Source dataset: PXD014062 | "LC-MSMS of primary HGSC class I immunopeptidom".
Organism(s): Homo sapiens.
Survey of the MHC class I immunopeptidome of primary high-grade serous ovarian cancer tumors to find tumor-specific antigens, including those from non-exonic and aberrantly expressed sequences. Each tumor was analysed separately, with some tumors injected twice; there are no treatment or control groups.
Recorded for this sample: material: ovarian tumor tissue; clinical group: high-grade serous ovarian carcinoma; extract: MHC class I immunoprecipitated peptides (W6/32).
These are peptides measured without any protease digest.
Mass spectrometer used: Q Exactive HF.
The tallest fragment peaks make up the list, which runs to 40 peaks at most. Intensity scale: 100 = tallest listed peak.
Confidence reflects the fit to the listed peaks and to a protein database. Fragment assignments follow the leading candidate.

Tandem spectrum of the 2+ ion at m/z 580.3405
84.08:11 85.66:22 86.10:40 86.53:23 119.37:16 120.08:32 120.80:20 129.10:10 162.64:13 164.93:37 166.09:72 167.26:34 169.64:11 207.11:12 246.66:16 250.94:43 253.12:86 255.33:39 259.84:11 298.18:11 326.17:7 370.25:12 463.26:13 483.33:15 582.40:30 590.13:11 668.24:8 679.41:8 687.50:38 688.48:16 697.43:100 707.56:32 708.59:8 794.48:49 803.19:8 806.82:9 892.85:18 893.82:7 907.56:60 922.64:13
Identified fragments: 166.09 (y1 +F), 253.12 (y2 +S), 463.26 (y4 +PL), 370.25 (b3 +KQI), 483.33 (b4 +I), 582.40 (b5 +V), 697.43 (b6 +D), 794.48 (b7 +P), 907.56 (b8 +L), 679.41 (b6-H2O), 298.18 (int PLS), 326.17 (int DPL), 84.08 (imm. K-NH3), 86.10 (imm. L/I), 120.08 (imm. F)
Match: KQIIVDPLSF
Certainty: 0.99
Other candidates: n/a
Modified residues: none | Precursor error: +1.4 ppm | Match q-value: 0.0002 | Organism: Homo sapiens | Order not shown by the fragments: K1-I3